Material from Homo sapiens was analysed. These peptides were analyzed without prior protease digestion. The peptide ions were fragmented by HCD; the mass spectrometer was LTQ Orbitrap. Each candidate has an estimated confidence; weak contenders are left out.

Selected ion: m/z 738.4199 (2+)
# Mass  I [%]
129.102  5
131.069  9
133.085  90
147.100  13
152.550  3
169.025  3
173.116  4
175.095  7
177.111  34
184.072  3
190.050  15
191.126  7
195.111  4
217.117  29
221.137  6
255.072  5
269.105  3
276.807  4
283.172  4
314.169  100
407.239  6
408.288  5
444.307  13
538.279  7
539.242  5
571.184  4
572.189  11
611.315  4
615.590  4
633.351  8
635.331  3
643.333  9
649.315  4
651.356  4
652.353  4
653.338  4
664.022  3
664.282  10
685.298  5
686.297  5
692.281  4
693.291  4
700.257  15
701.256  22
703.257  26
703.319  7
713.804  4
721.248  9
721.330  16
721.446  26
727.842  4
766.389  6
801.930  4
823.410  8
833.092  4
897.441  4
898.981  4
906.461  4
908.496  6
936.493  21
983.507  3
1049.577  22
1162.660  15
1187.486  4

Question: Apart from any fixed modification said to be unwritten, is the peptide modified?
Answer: No, none to report.

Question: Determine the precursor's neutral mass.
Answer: It comes to 1474.825 Da, via (m/z − 1.00728) × 2.

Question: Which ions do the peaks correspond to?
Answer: 217.117 = y(2) +PT, 314.169 = y(3) +P, 407.239 = b(4), 538.279 = b(5) +M, 651.356 = b(6) +L, 766.389 = b(7) +D, 823.410 = b(8) +G, 936.493 = b(9) +I, 1049.577 = b(10) +L, 1162.660 = b(11) +L, 633.351 = b(6)-H2O, 129.102 = a(2), 908.496 = a(9)

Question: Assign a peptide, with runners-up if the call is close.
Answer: GVIHMLDGILLPPT, confident

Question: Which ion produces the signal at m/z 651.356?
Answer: m/z 651.356: b(6), the first 6 residues (GVIHML), charge 1+.

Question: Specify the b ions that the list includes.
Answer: b4, b5, b6, b7, b8, b9, b10 and b11.